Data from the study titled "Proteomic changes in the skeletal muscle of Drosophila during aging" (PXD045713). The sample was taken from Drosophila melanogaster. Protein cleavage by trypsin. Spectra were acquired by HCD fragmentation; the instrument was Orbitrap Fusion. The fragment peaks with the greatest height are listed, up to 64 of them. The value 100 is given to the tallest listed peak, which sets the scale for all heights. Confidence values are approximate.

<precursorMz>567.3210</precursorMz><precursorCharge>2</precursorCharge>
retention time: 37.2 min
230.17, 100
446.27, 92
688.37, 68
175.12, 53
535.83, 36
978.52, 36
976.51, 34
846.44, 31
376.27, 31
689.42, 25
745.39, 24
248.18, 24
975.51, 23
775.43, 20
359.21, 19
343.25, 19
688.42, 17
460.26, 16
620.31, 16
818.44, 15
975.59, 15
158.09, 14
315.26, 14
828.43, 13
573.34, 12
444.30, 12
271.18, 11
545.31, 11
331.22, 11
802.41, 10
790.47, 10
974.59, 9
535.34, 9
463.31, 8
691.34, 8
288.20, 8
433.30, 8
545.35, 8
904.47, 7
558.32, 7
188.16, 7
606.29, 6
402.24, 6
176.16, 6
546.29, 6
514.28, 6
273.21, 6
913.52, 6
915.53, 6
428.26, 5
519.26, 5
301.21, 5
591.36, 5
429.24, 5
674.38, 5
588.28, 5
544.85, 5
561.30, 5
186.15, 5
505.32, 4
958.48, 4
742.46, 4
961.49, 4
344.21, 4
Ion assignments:
mz,ion
230.17,tag ion
446.27,y4
688.37,b4
175.12,y1
846.44,b6
745.39,b5
775.43,y7
359.21,b1
460.26,b2
818.44,a6
158.09,y1-NH3
828.43,b6-H2O
573.34,b3
271.18,y2-NH3
331.22,a1
288.20,y2
545.35,a3
558.32,precursor-H2O^2+
428.26,y4-H2O
429.24,y4-NH3
674.38,y6
561.30,y5
Possible identities:
1. [+229.1629]-ETLDGTLR (confident)
Precursor error: -1.5 ppm
Matched intensity: 53%
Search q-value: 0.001